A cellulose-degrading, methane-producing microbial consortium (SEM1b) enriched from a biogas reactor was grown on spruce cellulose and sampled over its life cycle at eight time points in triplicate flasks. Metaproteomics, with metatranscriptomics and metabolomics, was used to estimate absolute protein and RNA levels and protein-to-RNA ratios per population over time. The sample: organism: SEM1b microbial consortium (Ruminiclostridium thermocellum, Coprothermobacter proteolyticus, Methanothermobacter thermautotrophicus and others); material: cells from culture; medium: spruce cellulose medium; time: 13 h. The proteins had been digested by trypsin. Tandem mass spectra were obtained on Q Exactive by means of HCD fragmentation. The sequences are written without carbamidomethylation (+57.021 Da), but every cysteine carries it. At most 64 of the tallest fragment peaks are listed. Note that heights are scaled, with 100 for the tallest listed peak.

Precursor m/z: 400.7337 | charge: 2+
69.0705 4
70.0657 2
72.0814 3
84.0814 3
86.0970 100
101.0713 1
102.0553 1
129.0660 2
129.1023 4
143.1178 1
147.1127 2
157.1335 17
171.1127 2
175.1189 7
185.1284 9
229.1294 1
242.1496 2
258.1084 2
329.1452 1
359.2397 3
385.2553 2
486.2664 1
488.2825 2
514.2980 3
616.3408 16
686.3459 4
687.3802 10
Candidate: IAGAEIAR (confident, 99%)
Modifications: none
Error: -2.9 ppm
Intensity explained: 85%
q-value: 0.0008
Residues whose order the peaks leave open: I6-A7
Annotation: {"175.12": "y1", "359.24": "y3", "488.28": "y4", "616.34": "y6", "687.38": "y7", "185.13": "b2", "242.15": "b3", "229.13": "y2-17", "157.13": "a2", "101.07": "internal AG-28", "129.07": "internal AG", "258.11": "internal GAE", "329.15": "internal AGAE", "86.10": "immonium L/I", "102.06": "immonium E"}